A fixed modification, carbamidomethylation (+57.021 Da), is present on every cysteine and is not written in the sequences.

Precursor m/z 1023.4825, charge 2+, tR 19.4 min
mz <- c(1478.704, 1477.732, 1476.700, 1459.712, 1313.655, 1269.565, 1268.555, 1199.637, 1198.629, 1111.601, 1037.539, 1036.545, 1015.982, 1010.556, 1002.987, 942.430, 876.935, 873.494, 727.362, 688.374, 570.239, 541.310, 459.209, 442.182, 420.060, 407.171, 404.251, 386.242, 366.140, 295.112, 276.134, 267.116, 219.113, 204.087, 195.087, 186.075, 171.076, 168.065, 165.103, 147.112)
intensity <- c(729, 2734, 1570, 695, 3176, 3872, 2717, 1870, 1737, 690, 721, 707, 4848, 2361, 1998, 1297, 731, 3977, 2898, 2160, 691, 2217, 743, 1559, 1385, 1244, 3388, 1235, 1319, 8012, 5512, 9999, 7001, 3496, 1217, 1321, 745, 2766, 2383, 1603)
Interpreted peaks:
y1	147.112
y4	404.251
y5	541.310
y6	688.374
y8	873.494
y9	1010.556
y10	1111.601
y11	1198.629
y12	1313.655
b2	295.112
b3	442.182
b4	570.239
y4-18	386.242
y13-17	1459.712
a2	267.116
internal HG	195.087
internal FQ	276.134
y11+i	1199.637
Candidate peptides:
- YMFQYDSTHGKFHGTVK: confident
Mods: none; Theoretical neutral mass: 2044.9465 Da; Error: +1.9 ppm; Intensity explained: 52%; Bond coverage: 12 of 16; Taxon: Homo sapiens; Neutral mass: 2044.950 Da

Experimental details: The sample comes from Homo sapiens. Conditions of this sample: material: lung tissue; clinical group: lung squamous cell carcinoma tumor; method: label-free LC-MS/MS, Q Exactive, basic reversed-phase fractionation; fraction: bRPLC fraction 03. Method used for fragmentation: HCD.